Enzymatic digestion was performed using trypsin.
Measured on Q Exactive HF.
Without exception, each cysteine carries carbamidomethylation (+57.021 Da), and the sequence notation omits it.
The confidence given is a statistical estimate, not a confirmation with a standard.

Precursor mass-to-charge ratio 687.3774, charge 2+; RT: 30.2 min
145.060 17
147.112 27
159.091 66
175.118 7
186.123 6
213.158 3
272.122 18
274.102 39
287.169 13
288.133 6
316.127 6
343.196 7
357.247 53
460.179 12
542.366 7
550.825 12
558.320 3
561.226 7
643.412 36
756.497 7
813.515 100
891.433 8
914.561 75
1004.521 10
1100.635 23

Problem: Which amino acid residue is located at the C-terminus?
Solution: Lysine, i.e. K.

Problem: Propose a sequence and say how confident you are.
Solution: SGEWTGITGKPIK
Assignment confidence: 0.99
Not ruled out: none in contention

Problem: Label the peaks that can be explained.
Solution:
  145.06 b2
  147.11 y1
  159.09 imm W
  186.12 internal GK
  274.10 b3
  287.17 internal TGK
  288.13 internal WT
  316.13 internal EW
  357.25 y3
  460.18 b4
  542.37 y5
  550.83 y10++
  561.23 b5
  643.41 y6
  756.50 y7
  813.52 y8
  914.56 y9
  1100.64 y10

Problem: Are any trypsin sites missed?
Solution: No, none.

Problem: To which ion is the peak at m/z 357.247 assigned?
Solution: The peak at m/z 357.247 comes from y3, that is, the last 3 residues (PIK), charge 1+.

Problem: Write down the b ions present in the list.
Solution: b2, b3, b4 and b5.